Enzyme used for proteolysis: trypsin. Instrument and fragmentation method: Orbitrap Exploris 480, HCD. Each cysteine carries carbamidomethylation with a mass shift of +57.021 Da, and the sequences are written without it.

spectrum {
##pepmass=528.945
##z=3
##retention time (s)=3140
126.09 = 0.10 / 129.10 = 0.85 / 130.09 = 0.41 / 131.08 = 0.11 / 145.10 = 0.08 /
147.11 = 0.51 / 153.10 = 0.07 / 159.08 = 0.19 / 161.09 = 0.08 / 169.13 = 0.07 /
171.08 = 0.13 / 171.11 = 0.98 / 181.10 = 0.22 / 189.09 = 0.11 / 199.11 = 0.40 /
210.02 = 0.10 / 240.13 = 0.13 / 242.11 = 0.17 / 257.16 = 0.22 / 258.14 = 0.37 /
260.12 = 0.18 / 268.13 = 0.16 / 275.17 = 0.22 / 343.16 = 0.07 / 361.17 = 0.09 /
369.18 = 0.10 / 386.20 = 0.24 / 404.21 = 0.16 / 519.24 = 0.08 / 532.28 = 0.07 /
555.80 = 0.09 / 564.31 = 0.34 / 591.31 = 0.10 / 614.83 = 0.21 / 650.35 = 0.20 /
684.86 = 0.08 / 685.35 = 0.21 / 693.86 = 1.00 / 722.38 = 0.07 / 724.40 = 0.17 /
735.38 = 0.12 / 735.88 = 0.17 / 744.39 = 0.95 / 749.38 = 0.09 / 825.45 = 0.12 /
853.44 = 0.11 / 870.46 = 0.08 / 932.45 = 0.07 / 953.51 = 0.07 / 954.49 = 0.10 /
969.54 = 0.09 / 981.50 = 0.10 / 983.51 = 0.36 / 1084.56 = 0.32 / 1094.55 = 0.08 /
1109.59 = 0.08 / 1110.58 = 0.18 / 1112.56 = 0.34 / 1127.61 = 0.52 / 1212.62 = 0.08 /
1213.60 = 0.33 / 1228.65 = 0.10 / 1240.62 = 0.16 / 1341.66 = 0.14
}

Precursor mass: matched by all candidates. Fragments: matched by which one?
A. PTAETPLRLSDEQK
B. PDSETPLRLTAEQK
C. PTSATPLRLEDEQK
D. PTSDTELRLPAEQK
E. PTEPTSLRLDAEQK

C. The counts of b and y ions that match are 9 for A, 7 for B, 14 for C, 10 for D and 9 for E.

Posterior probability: 99%
Labelled peaks: 129.10 (y1-H2O) | 130.09 (y1-NH3) | 131.08 (int. SA-CO) | 147.11 (y1) | 159.08 (int. SA) | 161.09 (int. TS-CO) | 171.08 (int. TS-H2O) | 171.11 (a2) | 181.10 (b2-H2O) | 189.09 (int. TS) | 199.11 (b2) | 257.16 (y2-H2O) | 258.14 (a3) | 260.12 (y4(2+)) | 268.13 (b3-H2O) | 275.17 (y2) | 361.17 (int. TSAT) | 386.20 (y3-H2O) | 404.21 (y3) | 519.24 (y4) | 555.80 (y9-NH3(2+)) | 564.31 (y9(2+)) | 591.31 (b11(2+)) | 614.83 (y10(2+)) | 650.35 (y11(2+)) | 684.86 (y12-H2O(2+)) | 685.35 (y12-NH3(2+)) | 693.86 (y12(2+)) | 724.40 (int. PLRLED) | 735.38 (y13-H2O(2+)) | 735.88 (y13-NH3(2+)) | 744.39 (y13(2+)) | 1109.59 (y9-H2O) | 1110.58 (y9-NH3) | 1127.61 (y9) | 1228.65 (y10)